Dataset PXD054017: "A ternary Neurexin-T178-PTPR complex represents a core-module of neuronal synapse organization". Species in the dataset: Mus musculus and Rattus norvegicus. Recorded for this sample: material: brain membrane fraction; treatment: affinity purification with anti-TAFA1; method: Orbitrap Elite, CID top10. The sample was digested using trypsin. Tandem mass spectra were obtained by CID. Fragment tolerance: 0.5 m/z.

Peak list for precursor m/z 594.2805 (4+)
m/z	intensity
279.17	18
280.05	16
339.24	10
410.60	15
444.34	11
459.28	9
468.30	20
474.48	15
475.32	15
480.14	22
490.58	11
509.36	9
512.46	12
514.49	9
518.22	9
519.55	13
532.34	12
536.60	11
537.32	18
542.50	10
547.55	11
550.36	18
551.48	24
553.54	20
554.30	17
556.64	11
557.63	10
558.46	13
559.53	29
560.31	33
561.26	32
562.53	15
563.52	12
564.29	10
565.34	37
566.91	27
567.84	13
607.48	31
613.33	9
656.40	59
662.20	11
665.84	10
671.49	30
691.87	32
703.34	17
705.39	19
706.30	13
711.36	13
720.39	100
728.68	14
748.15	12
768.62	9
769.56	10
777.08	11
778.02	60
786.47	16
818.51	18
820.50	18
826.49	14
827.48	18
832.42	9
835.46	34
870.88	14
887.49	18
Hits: {"LQHTGPADDGATRS(+79.97)PSIDSIQK": 0.95}
Chemical formula: C95H157N30O39P
Matched intensity: 38%
Bonds covered: 10 of 21
Source protein: Plakophilin-4 (Pkp4, Q68FH0)
Taxon: Mus musculus
Measured neutral mass: 2373.093 Da
Order not shown by the fragments: L1-G5, T12-S14, P15-S16, I17-D18, S19-K22
Marked peaks: y13++ 720.39, y14++ 778.02, y11++ 656.40, y15++ 835.46, y12++ 691.87, y13-H3PO4++ 671.49, b9++ 468.30, b7+ 705.39, b5+ 537.32, b8+ 820.50, y8+ 887.49, y6+ 703.34, y4+ 475.32, y16++ 870.88, b11++ 532.34